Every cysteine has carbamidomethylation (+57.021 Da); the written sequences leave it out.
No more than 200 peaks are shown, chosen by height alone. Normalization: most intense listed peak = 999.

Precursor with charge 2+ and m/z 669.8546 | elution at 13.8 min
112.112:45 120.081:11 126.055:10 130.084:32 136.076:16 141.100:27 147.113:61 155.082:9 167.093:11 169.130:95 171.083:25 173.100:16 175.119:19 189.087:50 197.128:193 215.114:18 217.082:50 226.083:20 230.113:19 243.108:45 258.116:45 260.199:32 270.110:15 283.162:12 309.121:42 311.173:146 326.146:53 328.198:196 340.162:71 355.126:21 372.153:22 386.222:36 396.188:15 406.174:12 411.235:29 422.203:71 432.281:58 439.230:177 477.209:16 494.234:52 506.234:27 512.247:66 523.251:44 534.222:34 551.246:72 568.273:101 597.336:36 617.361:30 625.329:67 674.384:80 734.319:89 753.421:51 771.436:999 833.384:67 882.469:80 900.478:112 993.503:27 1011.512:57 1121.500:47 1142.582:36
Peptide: (+26)-LGNQEPGGQTALK (85%)
Modifications: an acetaldehyde adduct on the N-terminus | Calculated monoisotopic mass: 1337.6939 Da | Bond coverage: 9 of 12 | Source protein: Alpha-2-antiplasmin (SERPINF2, P08697) | Location: 52-64 | Protein's organism: Homo sapiens | Stretches of unproven order: L1-G2, G8-Q9, T10-A11
Assigned peaks: 147.113 = y1 +K | 260.199 = y2 +L | 432.281 = y4 +TA | 617.361 = y6 +GQ | 674.384 = y7 +G | 771.436 = y8 +P | 386.222 = y8^2 | 900.478 = y9 +E | 1142.582 = y11 +NQ | 197.128 = b2 +(+26)-LG | 311.173 = b3 +N | 439.230 = b4 +Q | 568.273 = b5 +E | 130.084 = y1-NH3 | 753.421 = y8-H2O | 882.469 = y9-H2O | 1011.512 = y10-NH3 | 422.203 = b4-NH3 | 551.246 = b5-NH3 | 112.112 = a1 | 411.235 = a4 | 155.082 = int. PG | 215.114 = int. NQ-CO | 230.113 = int. QT | 243.108 = int. NQ | 340.162 = int. PGGQ | 372.153 = int. NQE | 512.247 = int. PGGQTA

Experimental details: Taxon: Homo sapiens. Lectin (MGL, WFL, VVL) pull-down from amniotic fluid; TCEP reduction, MMTS alkylation, trypsin digestion; Evosep One with PepSep C18 column (44 or 88 min gradient); Orbitrap Exploris 480, positive mode, DDA top 40, HCD. Recorded for this sample: material: amniotic fluid. Proteolysis: trypsin. Which instrument? Orbitrap Exploris 480.